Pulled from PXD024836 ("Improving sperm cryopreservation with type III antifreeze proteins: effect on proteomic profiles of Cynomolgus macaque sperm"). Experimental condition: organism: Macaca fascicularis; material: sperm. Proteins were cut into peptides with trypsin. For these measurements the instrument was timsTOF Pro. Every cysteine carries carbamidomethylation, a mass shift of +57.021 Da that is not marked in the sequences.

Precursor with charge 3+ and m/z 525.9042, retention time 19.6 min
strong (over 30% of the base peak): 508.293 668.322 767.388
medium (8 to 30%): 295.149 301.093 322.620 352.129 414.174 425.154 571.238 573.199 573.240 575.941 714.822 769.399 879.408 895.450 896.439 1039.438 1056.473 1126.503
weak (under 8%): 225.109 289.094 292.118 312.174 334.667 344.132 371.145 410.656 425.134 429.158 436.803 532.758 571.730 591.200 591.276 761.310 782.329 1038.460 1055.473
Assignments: 312.17 y_2+ +HR; 508.29 y_4+ +PV; 668.32 y_5+ +C; 334.67 y_5++; 767.39 y_6+ +V; 895.45 y_7+ +Q; 1055.47 y_8+ +C; 1126.50 y_9+ +A; 714.82 y_13++; 295.15 y_2-NH3+; 289.09 int(CQ); 1056.47 y_8+ isotope
Interpretation: FGSGTACQVCPVHR
ID confidence: firm, 99%
Lower-ranked matches: none close
Molecular formula: C65H102N22O20S2
Theoretical neutral mass: 1574.7082 Da
Precursor mass error: -11.1 ppm
Explained intensity: 58%
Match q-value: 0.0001
Measured neutral mass: 1574.691 Da
Termini: one end was not made by the enzyme